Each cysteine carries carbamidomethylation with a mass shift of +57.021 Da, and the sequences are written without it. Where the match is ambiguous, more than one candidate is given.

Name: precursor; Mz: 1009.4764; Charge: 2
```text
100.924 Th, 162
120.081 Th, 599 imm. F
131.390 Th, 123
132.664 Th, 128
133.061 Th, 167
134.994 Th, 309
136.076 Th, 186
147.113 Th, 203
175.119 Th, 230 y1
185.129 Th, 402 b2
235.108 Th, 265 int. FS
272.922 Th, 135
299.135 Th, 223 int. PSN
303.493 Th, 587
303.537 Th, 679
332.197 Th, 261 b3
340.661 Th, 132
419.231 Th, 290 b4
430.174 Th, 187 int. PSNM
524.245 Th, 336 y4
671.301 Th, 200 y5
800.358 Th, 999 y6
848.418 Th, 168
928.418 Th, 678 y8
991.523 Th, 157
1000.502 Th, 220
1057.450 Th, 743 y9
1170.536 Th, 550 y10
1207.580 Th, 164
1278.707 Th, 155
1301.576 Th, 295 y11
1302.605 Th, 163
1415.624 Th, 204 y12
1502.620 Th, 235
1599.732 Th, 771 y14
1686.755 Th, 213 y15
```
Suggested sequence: LAFSPSNMLEGAEFSFDR
Confidence in the match: 99%
Modified residues: none; Formula: C90H132N22O29S; Theoretical neutral mass: 2016.9251 Da; Error: +6.5 ppm; Backbone bonds with an ion: 12 of 17; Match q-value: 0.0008; From protein: catalase (DFP98_13060, A0A3D9IFL3); Location: 324-341; Precursor neutral mass: 2016.938 Da; Stretches of unproven order: L1-A2, P5-S6, G11-A12, S15-D17

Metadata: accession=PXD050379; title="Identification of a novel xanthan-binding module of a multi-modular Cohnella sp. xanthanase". Sample origin: Cohnella sp. Sample details: strain: 56 VKM B-36720; genome: JAZDQE000000000; material: culture supernatant (secretome); extract: in-gel tryptic digest. The protein sample was treated with trypsin for digestion. Fragmentation: HCD; instrument: Q Exactive HF.